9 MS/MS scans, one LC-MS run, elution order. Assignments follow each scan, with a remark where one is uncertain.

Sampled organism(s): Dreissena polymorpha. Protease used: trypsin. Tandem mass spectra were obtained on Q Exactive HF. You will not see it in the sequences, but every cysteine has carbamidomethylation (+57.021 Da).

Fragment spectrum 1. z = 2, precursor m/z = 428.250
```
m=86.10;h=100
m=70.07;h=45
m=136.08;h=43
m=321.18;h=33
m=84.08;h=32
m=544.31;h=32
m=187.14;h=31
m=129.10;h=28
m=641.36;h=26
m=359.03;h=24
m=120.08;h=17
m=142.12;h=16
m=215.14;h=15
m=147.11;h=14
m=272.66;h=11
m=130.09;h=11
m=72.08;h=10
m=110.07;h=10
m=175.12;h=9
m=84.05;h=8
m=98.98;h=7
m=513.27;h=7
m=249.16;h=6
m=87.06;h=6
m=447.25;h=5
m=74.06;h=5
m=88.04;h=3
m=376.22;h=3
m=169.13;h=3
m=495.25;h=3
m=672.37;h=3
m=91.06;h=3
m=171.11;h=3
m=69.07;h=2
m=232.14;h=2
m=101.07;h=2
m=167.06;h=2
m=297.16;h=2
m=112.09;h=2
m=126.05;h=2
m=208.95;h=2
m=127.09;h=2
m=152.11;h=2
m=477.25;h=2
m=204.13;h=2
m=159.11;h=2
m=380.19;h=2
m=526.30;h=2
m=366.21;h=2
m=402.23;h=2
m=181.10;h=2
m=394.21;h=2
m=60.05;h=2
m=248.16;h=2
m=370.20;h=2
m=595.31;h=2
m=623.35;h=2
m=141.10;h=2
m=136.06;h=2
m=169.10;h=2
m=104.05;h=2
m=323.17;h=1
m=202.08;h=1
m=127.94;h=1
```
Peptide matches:
1. ITPPAGATK [very high]
Modified residues: none | Formula: C38H66N10O12 | Observed mass: 854.485 Da
Assigned peaks:
147.11 y1
248.16 y2
376.22 y4
447.25 y5
544.31 y6
272.66 y6++
641.36 y7
321.18 y7++
215.14 b2
129.10 y1-H2O
130.09 y1-NH3
526.30 y6-H2O
623.35 y7-H2O
187.14 a2
141.10 internal-PA-CO
169.10 internal-PA
297.16 internal-PAGA
323.17 internal-PPAG
394.21 internal-PPAGA
495.25 internal-PPAGAT
70.07 imm P
74.06 imm T
84.08 imm K-NH3
86.10 imm L/I

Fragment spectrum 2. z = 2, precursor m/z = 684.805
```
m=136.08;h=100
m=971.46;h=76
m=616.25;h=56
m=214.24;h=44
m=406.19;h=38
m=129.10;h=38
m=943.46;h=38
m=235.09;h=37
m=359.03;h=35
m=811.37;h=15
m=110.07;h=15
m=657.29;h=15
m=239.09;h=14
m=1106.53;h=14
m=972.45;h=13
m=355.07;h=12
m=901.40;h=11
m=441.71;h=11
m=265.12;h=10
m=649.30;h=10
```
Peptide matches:
1. RQEAGDATAAYTD [high]
Modified residues: none | Formula: C55H85N17O24 | Observed mass: 1367.595 Da
Assigned peaks:
235.09 y2
657.29 b6
971.46 b10
811.37 b8-H2O
406.19 b8-H2O++
441.71 b9-H2O++
943.46 a10
265.12 internal-YT
136.08 imm Y

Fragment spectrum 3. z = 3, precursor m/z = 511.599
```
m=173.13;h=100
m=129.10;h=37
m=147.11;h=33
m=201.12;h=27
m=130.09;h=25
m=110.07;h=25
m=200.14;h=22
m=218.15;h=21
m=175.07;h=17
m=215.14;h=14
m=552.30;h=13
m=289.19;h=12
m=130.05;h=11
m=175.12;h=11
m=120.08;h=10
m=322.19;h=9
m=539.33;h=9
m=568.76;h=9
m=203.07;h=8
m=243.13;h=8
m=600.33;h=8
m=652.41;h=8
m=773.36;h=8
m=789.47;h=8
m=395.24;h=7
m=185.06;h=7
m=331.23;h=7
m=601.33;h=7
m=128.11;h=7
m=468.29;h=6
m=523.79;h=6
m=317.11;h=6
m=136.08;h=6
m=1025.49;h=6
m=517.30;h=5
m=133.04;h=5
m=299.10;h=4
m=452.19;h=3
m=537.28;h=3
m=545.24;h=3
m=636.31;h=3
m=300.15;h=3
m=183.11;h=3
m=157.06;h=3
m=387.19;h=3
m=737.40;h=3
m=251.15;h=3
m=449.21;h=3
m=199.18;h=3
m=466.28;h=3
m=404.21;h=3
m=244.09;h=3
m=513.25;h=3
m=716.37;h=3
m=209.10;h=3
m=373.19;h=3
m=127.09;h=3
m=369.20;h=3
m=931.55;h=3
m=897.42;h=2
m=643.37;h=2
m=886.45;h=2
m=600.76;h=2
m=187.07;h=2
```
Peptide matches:
1. DSNIGDAAHLAHLAK [very high]
Modified residues: none | Formula: C65H105N21O22 | Observed mass: 1531.775 Da
Assigned peaks:
147.11 y1
218.15 y2
331.23 y3
468.29 y4
539.33 y5
652.41 y6
789.47 y7
395.24 y7++
931.55 y9
466.28 y9++
523.79 y10++
552.30 y11++
203.07 b2
317.11 b3
129.10 y1-H2O
130.09 y1-NH3
200.14 y2-H2O
201.12 y2-NH3
600.33 y12-NH3++
185.06 b2-H2O
299.10 b3-H2O
175.07 a2
187.07 internal-DA
209.10 internal-AH
244.09 internal-GDA
251.15 internal-HL
322.19 internal-AHL
110.07 imm H

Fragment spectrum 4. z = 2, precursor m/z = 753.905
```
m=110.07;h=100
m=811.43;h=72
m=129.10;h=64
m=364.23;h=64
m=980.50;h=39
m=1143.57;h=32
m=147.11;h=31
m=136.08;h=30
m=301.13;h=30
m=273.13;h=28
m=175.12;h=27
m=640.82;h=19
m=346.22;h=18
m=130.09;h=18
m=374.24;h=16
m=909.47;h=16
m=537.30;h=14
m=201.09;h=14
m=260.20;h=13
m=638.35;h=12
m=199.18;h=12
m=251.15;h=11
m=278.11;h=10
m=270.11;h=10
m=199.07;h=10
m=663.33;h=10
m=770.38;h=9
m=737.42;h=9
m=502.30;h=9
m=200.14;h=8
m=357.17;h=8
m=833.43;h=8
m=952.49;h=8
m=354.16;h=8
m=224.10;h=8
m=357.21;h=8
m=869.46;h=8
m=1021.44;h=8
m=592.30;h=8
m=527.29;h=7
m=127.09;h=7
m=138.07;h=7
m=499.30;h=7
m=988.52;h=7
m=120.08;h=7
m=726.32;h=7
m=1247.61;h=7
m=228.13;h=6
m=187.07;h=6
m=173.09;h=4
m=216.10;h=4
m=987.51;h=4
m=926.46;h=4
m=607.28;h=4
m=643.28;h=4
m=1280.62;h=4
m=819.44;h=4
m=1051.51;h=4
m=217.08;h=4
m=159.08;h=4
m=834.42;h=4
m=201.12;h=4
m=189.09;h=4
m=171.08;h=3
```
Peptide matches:
1. LLHYAGDVTYNIK [very high]
Modified residues: none | Formula: C70H107N17O20 | Observed mass: 1505.795 Da
Assigned peaks:
147.11 y1
260.20 y2
374.24 y3
537.30 y4
638.35 y5
737.42 y6
909.47 y8
980.50 y9
1143.57 y10
1280.62 y11
640.82 y11++
364.23 b3
527.29 b4
770.38 b7
869.46 b8
1247.61 b11
129.10 y1-H2O
130.09 y1-NH3
357.21 y3-NH3
346.22 b3-H2O
952.49 b9-H2O
199.18 a2
499.30 a4
200.14 internal-NI-CO
201.12 internal-VT
228.13 internal-NI
251.15 internal-LH
273.13 internal-HY-CO
278.11 internal-YN
301.13 internal-HY
110.07 imm H
136.08 imm Y

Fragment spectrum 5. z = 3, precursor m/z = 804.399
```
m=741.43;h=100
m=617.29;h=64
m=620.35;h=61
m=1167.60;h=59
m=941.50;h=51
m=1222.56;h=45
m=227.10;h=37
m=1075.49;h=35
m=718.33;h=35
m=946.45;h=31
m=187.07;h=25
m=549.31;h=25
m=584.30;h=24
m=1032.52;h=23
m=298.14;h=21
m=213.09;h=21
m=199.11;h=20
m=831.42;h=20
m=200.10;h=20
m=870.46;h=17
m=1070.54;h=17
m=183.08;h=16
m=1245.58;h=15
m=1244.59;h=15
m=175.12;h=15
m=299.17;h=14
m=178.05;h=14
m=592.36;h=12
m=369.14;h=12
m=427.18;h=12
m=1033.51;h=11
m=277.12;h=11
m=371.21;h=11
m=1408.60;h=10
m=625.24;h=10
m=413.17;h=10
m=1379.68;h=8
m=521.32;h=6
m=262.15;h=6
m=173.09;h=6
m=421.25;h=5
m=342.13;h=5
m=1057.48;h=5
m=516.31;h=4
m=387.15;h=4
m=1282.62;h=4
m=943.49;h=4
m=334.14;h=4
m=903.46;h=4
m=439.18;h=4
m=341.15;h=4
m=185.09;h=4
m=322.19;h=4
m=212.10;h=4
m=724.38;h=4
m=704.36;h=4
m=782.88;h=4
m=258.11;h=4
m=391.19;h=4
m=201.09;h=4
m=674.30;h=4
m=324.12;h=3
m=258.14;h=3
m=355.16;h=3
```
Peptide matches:
1. AQVIHAPGEEPDPEAEPQELVR [very high]
Modified residues: none | Formula: C104H163N29O37 | Observed mass: 2410.175 Da
Assigned peaks:
175.12 y1
516.31 y4
741.43 y6
371.21 y6++
870.46 y7
941.50 y8
1070.54 y9
1167.60 y10
584.30 y10++
1282.62 y11
1379.68 y12
200.10 b2
299.17 b3
549.31 b5
620.35 b6
903.46 b9
1032.52 b10
1244.59 b12
183.08 b2-NH3
521.32 a5
592.36 a6
185.09 internal-PD-CO
187.07 internal-GE
199.11 internal-EP-CO
213.09 internal-PD
227.10 internal-EP
298.14 internal-PEA
322.19 internal-IHA
324.12 internal-EPD-H2O
342.13 internal-EPD
355.16 internal-EPQ
413.17 internal-PGEE
421.25 internal-VIHA
427.18 internal-PEAE
439.18 internal-EPDP
625.24 internal-PGEEPD
1245.58 b12 13C
Apparently also in the isolation window: EAGEFEDLTPEESR, charge 2, m/z 804.86; its peaks: b2 201.09, y2 262.15, b4 387.15, y3 391.19, y5 617.29, y6 718.33, y7 831.42, y8 946.45, y9 1075.49, y10 1222.56

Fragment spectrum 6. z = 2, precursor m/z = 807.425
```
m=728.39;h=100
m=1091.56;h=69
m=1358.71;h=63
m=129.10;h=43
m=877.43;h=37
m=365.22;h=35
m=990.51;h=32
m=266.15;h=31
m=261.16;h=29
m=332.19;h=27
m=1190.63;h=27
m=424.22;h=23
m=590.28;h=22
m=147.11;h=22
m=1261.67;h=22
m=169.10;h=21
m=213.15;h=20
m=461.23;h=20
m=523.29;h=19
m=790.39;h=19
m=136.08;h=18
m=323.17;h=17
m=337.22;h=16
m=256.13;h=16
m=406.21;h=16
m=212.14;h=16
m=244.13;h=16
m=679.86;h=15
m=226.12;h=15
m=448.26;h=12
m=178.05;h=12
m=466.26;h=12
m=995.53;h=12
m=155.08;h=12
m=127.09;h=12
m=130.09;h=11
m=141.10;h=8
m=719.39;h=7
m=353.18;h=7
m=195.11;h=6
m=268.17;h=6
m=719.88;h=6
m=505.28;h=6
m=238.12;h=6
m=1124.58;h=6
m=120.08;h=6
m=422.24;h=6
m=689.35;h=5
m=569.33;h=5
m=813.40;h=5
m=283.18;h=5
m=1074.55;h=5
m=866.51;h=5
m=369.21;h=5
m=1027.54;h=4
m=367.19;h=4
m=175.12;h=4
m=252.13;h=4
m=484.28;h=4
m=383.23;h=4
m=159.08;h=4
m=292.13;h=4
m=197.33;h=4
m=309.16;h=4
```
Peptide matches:
1. TGPPAVTLSTVEEANK [very high]
Modified residues: none | Formula: C69H116N18O26 | Observed mass: 1612.835 Da
Assigned peaks:
147.11 y1
261.16 y2
332.19 y3
461.23 y4
590.28 y5
689.35 y6
790.39 y7
877.43 y8
990.51 y9
1091.56 y10
1190.63 y11
1261.67 y12
1358.71 y13
679.86 y13++
728.39 y14++
159.08 b2
256.13 b3
353.18 b4
424.22 b5
523.29 b6
129.10 y1-H2O
130.09 y1-NH3
244.13 y2-NH3
1074.55 y10-NH3
719.39 y14-H2O++
719.88 y14-NH3++
238.12 b3-H2O
406.21 b5-H2O
505.28 b6-H2O
127.09 internal-GP-CO
141.10 internal-PA-CO
155.08 internal-GP
169.10 internal-PA
195.11 internal-PP
252.13 internal-GPP
266.15 internal-PPA
268.17 internal-PAV
323.17 internal-GPPA
365.22 internal-PPAV
369.21 internal-PAVT
466.26 internal-PPAVT
569.33 internal-PAVTLS

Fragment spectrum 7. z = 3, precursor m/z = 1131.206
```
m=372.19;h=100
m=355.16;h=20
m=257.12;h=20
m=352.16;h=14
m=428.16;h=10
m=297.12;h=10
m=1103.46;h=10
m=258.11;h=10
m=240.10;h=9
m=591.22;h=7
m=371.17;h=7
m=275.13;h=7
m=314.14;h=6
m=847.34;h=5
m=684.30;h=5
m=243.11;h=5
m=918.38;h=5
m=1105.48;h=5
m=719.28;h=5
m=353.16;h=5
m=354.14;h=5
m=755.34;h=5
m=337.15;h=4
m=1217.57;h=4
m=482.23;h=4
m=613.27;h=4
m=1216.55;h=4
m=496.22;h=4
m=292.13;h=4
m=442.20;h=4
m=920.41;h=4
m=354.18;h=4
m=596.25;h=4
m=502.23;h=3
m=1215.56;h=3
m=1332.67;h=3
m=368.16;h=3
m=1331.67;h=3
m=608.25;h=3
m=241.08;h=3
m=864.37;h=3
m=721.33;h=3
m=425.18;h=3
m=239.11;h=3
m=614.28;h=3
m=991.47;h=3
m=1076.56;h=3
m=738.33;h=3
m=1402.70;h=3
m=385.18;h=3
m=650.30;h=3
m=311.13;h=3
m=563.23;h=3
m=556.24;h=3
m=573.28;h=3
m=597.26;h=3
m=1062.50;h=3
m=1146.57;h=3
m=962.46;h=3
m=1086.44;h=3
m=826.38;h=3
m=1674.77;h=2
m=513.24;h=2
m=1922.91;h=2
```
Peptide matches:
1. QQGMYQQANAILAQHQQQQAAAGGQQGGQPQQ [low]
Observed mass: 3390.596 Da
Assigned peaks:
275.13 y2
372.19 y3
614.28 y6
257.12 b2
314.14 b3
608.25 b5
864.37 b7
258.11 y2-NH3
354.18 y3-H2O
355.16 y3-NH3
482.23 y4-H2O
597.26 y6-NH3
239.11 b2-H2O
240.10 b2-NH3
297.12 b3-NH3
428.16 b4-NH3
591.22 b5-NH3
719.28 b6-NH3
847.34 b7-NH3
918.38 b8-NH3
1103.46 b10-NH3
1215.56 b11-H2O
243.11 internal-GGQ
292.13 internal-YQ
371.17 internal-GGQQ
385.18 internal-QQQ
442.20 internal-QQAN
513.24 internal-QQQQ
1216.55 b11-H2O 13C
1217.57 b11-H2O 13C2

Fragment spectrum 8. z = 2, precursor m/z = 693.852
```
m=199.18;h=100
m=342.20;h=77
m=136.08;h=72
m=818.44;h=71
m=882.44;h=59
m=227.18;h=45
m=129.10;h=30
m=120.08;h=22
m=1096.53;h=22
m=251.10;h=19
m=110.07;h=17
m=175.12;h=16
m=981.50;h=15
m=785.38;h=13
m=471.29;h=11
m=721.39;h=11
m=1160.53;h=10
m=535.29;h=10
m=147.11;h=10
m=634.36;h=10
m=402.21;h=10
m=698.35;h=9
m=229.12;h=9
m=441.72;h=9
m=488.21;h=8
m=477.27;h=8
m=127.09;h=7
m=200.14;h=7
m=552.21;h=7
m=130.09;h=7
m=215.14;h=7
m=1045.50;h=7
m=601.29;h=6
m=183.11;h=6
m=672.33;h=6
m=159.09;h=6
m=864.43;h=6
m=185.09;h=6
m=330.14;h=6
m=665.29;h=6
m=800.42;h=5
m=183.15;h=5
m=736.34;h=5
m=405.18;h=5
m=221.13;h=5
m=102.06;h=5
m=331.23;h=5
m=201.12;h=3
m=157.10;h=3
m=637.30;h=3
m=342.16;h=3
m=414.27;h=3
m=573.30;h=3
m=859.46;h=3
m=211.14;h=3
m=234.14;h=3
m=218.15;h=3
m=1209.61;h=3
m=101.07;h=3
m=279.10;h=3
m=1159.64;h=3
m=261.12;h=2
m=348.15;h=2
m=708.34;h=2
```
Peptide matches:
1. ILDYPSYGM(ox)LAK [very high]
Modified residues: oxidation on M9 | Formula: C64H99N13O19S | Observed mass: 1385.689 Da
Assigned peaks:
147.11 y1
218.15 y2
331.23 y3
535.29 y5
698.35 y6
785.38 y7
882.44 y8
441.72 y8++
1045.50 y9
1160.53 y10
227.18 b2
342.20 b3
129.10 y1-H2O
130.09 y1-NH3
200.14 y2-H2O
201.12 y2-NH3
414.27 y4-CH4SO
471.29 y5-CH4SO
634.36 y6-CH4SO
721.39 y7-CH4SO
818.44 y8-CH4SO
864.43 y8-H2O
981.50 y9-CH4SO
1096.53 y10-CH4SO
1209.61 y11-CH4SO
199.18 a2
157.10 internal-PS-CO
185.09 internal-PS
229.12 internal-LD
251.10 internal-SY
261.12 internal-YP
279.10 internal-DY
330.14 internal-YPS-H2O
348.15 internal-YPS
405.18 internal-PSYG
552.21 internal-PSYGM(ox)
665.29 internal-PSYGM(ox)L
136.08 imm Y

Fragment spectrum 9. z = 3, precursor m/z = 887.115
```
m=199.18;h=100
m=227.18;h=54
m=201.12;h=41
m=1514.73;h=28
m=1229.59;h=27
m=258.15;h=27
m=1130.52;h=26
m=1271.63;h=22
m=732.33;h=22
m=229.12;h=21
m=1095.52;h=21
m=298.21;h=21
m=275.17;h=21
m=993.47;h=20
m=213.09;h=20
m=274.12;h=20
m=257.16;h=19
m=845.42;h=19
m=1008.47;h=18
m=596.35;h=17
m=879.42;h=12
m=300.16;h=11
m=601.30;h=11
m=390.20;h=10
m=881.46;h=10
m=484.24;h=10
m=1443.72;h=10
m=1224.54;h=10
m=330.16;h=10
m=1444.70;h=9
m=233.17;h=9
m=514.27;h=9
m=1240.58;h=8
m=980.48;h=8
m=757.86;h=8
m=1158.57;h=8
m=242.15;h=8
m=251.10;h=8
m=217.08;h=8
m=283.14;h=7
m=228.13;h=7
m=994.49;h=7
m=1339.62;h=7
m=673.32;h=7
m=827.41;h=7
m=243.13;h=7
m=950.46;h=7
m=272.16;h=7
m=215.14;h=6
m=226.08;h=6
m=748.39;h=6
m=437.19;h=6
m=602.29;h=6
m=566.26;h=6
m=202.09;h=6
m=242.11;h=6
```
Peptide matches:
1. LIAANSSELFVADVVHNMTGTVDQK [high]
Modified residues: none | Formula: C115H187N31O39S | Observed mass: 2658.323 Da
Assigned peaks:
275.17 y2
390.20 y3
748.39 y7
879.42 y8
993.47 y9
1130.52 y10
1229.59 y11
1443.72 y13
1514.73 y14
757.86 y14++
227.18 b2
298.21 b3
257.16 y2-H2O
258.15 y2-NH3
199.18 a2
881.46 parent-NH3+++
201.12 internal-TV
215.14 internal-EL-CO
217.08 internal-SE
243.13 internal-EL
330.16 internal-SEL